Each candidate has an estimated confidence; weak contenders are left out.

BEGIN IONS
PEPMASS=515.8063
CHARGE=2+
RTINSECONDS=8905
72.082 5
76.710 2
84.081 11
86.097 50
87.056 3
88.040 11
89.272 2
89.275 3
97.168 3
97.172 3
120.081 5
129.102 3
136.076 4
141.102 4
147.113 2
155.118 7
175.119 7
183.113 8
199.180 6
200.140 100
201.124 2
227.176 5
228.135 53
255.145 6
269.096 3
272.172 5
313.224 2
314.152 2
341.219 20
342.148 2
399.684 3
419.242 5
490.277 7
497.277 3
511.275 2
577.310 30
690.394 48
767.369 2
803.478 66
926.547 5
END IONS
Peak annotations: y1 +R = 175.119; y2 +P = 272.172; y3 +F = 419.242; y4 +A = 490.277; y5 +S = 577.310; y6 +L = 690.394; y7 +I = 803.478; b2 +NI = 228.135; b3 +I = 341.219; y2-NH3 = 255.145; a1 = 87.056; a2 = 200.140; a3 = 313.224; LS-H2O internal = 183.113; II-CO internal = 199.180; LS internal = 201.124; II internal = 227.176; imm L/I = 86.097; imm F = 120.081
Putative peptide: NIILSAFPR (0.99)
Chemical formula: C48H79N13O12
Bond coverage: 7 of 8

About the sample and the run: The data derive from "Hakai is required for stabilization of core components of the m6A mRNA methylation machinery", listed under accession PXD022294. Organism(s): Drosophila melanogaster. The sample: strain: S2R+; material: cells; genotype: control knockdown (lacZ dsRNA). The protease used was trypsin. Recorded with HCD fragmentation (instrument: Q Exactive Plus).